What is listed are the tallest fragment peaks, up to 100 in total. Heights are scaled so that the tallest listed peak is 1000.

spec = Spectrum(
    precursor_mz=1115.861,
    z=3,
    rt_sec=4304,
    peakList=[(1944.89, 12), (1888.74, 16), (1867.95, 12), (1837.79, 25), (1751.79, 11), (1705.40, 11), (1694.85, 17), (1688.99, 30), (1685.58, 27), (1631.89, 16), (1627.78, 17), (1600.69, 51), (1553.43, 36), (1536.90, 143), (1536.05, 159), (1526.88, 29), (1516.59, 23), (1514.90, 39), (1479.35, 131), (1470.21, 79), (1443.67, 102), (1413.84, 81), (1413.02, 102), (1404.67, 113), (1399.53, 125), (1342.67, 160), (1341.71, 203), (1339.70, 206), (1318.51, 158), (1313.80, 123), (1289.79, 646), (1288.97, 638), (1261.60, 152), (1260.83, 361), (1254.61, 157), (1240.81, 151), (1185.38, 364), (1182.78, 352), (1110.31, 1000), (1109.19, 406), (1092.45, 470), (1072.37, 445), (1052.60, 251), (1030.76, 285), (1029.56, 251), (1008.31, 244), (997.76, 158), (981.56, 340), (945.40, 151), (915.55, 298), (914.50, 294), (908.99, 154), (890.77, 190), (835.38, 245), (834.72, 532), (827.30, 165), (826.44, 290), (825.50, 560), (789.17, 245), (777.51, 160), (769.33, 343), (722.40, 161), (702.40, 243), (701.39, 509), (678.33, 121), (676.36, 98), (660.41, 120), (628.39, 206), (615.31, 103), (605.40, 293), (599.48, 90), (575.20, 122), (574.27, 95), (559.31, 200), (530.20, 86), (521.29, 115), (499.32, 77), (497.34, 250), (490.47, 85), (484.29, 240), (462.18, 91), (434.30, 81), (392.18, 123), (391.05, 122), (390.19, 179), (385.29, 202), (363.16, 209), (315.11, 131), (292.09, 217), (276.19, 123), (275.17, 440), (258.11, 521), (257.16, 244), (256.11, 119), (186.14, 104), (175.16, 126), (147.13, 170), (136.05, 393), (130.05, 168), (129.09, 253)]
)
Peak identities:
136.05 immonium Y
147.13 y1
256.11 b2
257.16 y2-H2O
258.11 y2-NH3
275.17 y2
385.29 b3
390.19 y3
484.29 b4
521.29 y4
678.33 y17+++
722.40 b13++
769.33 y6
789.17 b21+++
825.50 b7
826.44 b7 isotope
945.40 b17-H2O++
981.56 y8
1029.56 b9
1092.45 y9-H2O
1182.78 b21++
1185.38 b11
1260.83 y22++
1288.97 b23++
1318.51 y23++
1339.70 b24++
1413.02 b25++
1443.67 b13
1536.05 b27++
1600.69 b28++
1688.99 y14
Matches:
#1 RVEVPEDFGVGQ(deam)EITSYTAREPDTFMDQK [likely, 80%]
Neutral mass: 3344.561 Da

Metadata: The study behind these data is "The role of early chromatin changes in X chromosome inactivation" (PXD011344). Sample: Mus musculus. Sample details: strain: TX1072 female embryonic stem cell line or derived clone; material: embryonic stem cell nuclear extract; extract: anti-FLAG immunoprecipitation, on-bead digest. Peptides were produced with trypsin as the protease. MS2 spectra: HCD, acquired on Orbitrap Fusion. MS2 resolution: low (0.5 m/z tolerance).